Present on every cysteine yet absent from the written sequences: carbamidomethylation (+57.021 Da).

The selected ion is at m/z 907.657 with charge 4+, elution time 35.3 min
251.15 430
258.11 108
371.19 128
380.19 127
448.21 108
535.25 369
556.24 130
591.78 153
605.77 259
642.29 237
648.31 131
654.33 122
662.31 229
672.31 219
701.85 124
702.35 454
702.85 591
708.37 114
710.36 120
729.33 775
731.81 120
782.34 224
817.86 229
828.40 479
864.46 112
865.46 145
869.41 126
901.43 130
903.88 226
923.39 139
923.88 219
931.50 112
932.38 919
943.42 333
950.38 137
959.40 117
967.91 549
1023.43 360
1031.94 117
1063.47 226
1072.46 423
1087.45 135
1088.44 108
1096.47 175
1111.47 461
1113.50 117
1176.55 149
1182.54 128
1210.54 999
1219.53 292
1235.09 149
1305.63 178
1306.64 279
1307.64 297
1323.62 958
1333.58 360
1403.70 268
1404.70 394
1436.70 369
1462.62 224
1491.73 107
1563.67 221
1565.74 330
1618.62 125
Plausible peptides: {"FLDEHPGGEEVLLEQAGGDATENFEDVGHSSDAR": "99%"}
Theoretical neutral mass: 3626.6033 Da | Explained intensity: 68% | Backbone bonds with an ion: 21 of 33 | Neutral mass: 3626.599 Da
Fragment matches:
251.15 430 n/a
258.11 108 int EQ
371.19 128 int LEQ
380.19 127 n/a
448.21 108 y4
535.25 369 y5
556.24 130 b10++
591.78 153 n/a
605.77 259 b11++
642.29 237 b5
648.31 131 n/a
654.33 122 n/a
662.31 229 b12++
672.31 219 y6
701.85 124 n/a
702.35 454 n/a
702.85 591 n/a
708.37 114 n/a
710.36 120 n/a
729.33 775 y7
731.81 120 y13++
782.34 224 y14++
817.86 229 y15++
828.40 479 y8
864.46 112 n/a
865.46 145 n/a
869.41 126 n/a
901.43 130 n/a
903.88 226 y17++
923.39 139 y18-H2O++
923.88 219 y18-NH3++
931.50 112 n/a
932.38 919 y18++
943.42 333 y9
950.38 137 n/a
959.40 117 y19-NH3++
967.91 549 y19++
1023.43 360 y20-NH3++
1031.94 117 y20++
1063.47 226 n/a
1072.46 423 y10
1087.45 135 y21-H2O++
1088.44 108 n/a
1096.47 175 y21++
1111.47 461 b10
1113.50 117 n/a
1176.55 149 n/a
1182.54 128 a11
1210.54 999 b11
1219.53 292 y11
1235.09 149 n/a
1305.63 178 n/a
1306.64 279 n/a
1307.64 297 n/a
1323.62 958 b12
1333.58 360 y12
1403.70 268 n/a
1404.70 394 n/a
1436.70 369 b13
1462.62 224 y13
1491.73 107 n/a
1563.67 221 y14
1565.74 330 b14
1618.62 125 n/a

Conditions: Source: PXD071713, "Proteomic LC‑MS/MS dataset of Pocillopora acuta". Biological source: Pocillopora acuta. Experimental condition: material: whole larvae (pool of 10); time: planula larva. Protease used: trypsin. The mass spectrometer used was Q Exactive HF, with HCD as the fragmentation method.